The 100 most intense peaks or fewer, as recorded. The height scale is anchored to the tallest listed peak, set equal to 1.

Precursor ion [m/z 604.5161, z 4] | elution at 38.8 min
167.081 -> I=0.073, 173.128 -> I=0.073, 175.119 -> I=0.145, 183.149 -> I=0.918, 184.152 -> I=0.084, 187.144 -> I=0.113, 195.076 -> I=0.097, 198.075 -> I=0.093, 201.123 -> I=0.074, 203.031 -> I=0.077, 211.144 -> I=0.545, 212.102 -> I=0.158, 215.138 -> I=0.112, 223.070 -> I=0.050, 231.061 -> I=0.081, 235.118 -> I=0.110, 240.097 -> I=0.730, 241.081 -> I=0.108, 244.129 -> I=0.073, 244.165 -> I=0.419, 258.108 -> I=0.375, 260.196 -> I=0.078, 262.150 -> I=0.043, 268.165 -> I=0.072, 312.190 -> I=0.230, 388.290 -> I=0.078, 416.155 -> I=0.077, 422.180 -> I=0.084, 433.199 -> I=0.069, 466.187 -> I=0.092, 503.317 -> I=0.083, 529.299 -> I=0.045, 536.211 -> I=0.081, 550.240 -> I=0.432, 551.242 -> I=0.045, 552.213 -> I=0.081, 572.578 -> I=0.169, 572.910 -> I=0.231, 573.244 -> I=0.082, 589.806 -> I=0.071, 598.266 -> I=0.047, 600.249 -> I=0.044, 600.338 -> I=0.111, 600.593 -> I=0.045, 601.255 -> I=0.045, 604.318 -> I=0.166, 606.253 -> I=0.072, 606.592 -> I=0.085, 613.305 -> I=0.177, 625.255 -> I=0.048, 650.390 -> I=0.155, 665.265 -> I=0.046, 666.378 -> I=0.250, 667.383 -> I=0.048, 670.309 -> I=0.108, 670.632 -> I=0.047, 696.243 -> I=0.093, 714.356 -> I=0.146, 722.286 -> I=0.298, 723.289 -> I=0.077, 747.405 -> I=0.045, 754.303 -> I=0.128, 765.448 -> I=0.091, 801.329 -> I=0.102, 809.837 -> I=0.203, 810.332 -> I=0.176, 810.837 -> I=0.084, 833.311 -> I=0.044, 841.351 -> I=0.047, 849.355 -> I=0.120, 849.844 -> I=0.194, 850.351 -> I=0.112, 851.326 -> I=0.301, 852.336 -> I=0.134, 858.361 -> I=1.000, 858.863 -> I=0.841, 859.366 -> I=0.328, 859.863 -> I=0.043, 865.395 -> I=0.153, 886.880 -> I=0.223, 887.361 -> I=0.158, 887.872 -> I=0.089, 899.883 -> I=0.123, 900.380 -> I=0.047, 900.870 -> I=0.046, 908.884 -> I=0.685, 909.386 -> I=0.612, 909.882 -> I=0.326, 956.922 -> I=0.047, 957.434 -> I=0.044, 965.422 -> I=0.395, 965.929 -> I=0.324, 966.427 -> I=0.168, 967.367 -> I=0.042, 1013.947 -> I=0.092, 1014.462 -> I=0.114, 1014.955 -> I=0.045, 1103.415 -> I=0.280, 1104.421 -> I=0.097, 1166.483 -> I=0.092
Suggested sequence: EQMPLTPPRFDHDEGDQC(cam)SR, probability 0.99
Monoisotopic mass: 2414.0379 Da; Explained intensity: 71%; Organism: Homo sapiens; Observed mass: 2414.035 Da; Order taken from the database: E1-Q2, P8-D11, H12-D13
Peak identities:
  175.119 y1
  262.150 y2
  422.180 y3
  550.240 y4
  665.265 y5
  722.286 y6
  851.326 y7
  1103.415 y9
  552.213 y9++
  809.837 y13++
  858.361 y14++
  572.578 y14+++
  908.884 y15++
  606.253 y15+++
  965.422 y16++
  1013.947 y17++
  258.108 b2
  833.311 y7-H2O
  801.329 y13-NH3++
  849.355 y14-H2O++
  849.844 y14-NH3++
  899.883 y15-H2O++
  240.097 b2-H2O
  241.081 b2-NH3
  183.149 int(PL-CO)
  187.144 int(LT-CO)
  211.144 int(PL)
  215.138 int(LT)
  312.190 int(PLT)
  613.305 int(PPRFD)
  184.152 int(PL-CO) 13C
  551.242 y4 13C
  572.910 y14+++ 13C
  573.244 y14+++ 13C2
  606.592 y15+++ 13C
  723.289 y6 13C
  810.332 y13++ 13C
  810.837 y13++ 13C2
  850.351 y14-NH3++ 13C
  852.336 y7 13C
  858.863 y14++ 13C
  859.366 y14++ 13C2
  859.863 y14++ 13C3
  900.380 y15-H2O++ 13C
  909.386 y15++ 13C
  909.882 y15++ 13C2
  965.929 y16++ 13C
  966.427 y16++ 13C2
  1104.421 y9 13C

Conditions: This sample is of Homo sapiens origin. Protease: trypsin. Fragmentation method: HCD.